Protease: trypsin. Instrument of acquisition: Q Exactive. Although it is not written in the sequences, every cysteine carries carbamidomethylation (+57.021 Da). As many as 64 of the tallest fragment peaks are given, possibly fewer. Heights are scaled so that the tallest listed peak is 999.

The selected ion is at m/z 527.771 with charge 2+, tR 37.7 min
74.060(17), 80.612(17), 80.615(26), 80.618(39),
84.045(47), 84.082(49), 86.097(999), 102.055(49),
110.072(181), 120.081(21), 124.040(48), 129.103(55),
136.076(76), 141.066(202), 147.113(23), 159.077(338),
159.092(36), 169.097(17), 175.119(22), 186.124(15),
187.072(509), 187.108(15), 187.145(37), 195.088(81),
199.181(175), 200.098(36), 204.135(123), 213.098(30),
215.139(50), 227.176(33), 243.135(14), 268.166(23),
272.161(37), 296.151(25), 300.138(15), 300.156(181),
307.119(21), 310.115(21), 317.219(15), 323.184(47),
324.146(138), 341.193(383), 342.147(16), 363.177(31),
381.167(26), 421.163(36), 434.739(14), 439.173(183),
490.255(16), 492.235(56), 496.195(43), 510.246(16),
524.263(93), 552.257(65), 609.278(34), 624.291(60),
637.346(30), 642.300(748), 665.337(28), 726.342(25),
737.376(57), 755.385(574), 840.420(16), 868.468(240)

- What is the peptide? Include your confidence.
  * GELIDWHGK (very strong)

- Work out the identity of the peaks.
  84.045 (Imm-E-H2O) | 84.082 (Imm-K-NH3) | 86.097 (Imm-L/I) | 102.055 (Imm-E) | 110.072 (Imm-H) | 129.103 (y1-H2O+) | 147.113 (y1+) | 159.077 (a2+) | 159.092 (Imm-W) | 186.124 (y2-H2O+) | 187.072 (b2+) | 187.108 (y2-NH3+) | 195.088 (internal HG) | 199.181 (internal LI-CO) | 204.135 (y2+) | 215.139 (internal EL-CO) | 227.176 (internal LI) | 243.135 (internal EL) | 272.161 (a3+) | 296.151 (internal WH-CO) | 300.156 (b3+) | 323.184 (y3-H2O+) | 324.146 (internal WH) | 341.193 (y3+) | 381.167 (internal WHG) | 434.739 (y7++) | 439.173 (internal DWH) | 490.255 (y8-H2O++) | 496.195 (internal DWHG) | 552.257 (internal IDWH) | 624.291 (y5-H2O+) | 642.300 (y5+) | 737.376 (y6-H2O+) | 755.385 (y6+) | 868.468 (y7+)

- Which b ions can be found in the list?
  b2 and b3.